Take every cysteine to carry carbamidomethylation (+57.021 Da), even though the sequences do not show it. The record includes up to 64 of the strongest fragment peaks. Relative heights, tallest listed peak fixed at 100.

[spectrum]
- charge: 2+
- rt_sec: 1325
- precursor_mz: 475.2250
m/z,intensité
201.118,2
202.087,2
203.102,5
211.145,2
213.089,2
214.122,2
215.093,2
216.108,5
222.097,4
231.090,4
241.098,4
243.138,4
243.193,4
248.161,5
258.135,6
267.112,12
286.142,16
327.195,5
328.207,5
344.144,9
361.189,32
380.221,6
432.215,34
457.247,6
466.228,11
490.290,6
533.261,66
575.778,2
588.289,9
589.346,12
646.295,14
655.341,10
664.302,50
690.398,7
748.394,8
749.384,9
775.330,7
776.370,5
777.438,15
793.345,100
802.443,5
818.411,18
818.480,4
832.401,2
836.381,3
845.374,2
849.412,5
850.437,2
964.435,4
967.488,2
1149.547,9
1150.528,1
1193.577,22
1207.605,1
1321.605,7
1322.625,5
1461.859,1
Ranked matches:
* GVEMTAGER (0.99)
Elemental formula: C37H64N12O15S
Theoretical neutral mass: 948.4335 Da
Taxon: Oncorhynchus mykiss
Measured neutral mass: 948.435 Da
Order not fixed by the main ion series: G1-V2
Ion assignments: 361.189 -> y3, 432.215 -> y4, 533.261 -> y5, 664.302 -> y6, 793.345 -> y7, 286.142 -> b3, 646.295 -> b7, 775.330 -> b8, 258.135 -> y5-H2O^2

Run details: Sampled organism(s): Oncorhynchus mykiss. Sample conditions: material: posterior intestinal mucosa; treatment: Yersinia ruckeri biotype 2 (A7959-11) bath exposure; time: 3 days post exposure; extract: FASP tryptic digest. Protein digestion was performed with trypsin. Tandem mass spectra were obtained on TripleTOF 5600.